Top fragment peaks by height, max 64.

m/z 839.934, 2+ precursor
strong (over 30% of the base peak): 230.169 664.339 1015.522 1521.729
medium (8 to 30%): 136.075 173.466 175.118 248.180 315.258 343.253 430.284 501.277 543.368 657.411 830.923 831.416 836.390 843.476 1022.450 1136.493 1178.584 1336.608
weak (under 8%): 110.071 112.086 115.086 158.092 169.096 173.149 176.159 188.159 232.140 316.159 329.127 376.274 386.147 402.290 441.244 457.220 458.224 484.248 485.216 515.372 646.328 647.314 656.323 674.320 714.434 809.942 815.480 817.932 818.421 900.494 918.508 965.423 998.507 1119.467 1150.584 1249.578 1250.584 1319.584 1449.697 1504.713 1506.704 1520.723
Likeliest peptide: [+229.1629]-LSINGEGDYPATGR
Estimated confidence: 99%
Calculated monoisotopic mass: 1677.8525 Da
Explained intensity: 80%
Backbone bonds with an ion: 11 of 13
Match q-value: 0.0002
Source protein: DnaJ homolog 1, mitochondrial (CTHT_0030270, G0S3Q7)
Stretches of unproven order: P10-T12
Marked peaks:
ion	m/z
immonium R-NH3	112.09
immonium Y	136.08
y1-NH3	158.09
int. PA	169.10
y1	175.12
tag ion	230.17
y2	232.14
a1	315.26
y3-NH3	316.16
b1	343.25
a2	402.29
b2	430.28
y5-NH3	484.25
y5	501.28
a3	515.37
b3	543.37
y6-H2O	646.33
y6-NH3	647.31
b4	657.41
y6	664.34
b5	714.43
a6	815.48
prec-H2O^2	830.92
prec-NH3^2	831.42
y8	836.39
b6	843.48
b7	900.49
y9	965.42
b8	1015.52
y10	1022.45
y11-NH3	1119.47
y11	1136.49
a9	1150.58
b9	1178.58
y12	1249.58
y12 iso1	1250.58
y13-NH3	1319.58
y13	1336.61

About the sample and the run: The sample was taken from Thermochaetoides thermophila. The sample: strain: CGMCC 3.17990; material: mycelium; medium: CCM medium; time: 3 days growth; temperature: 30, 50 and 55 °C mixed in one TMT set; fraction: 14. Digestion was done with trypsin. The peptide ions were fragmented by HCD; the mass spectrometer was Q Exactive Plus.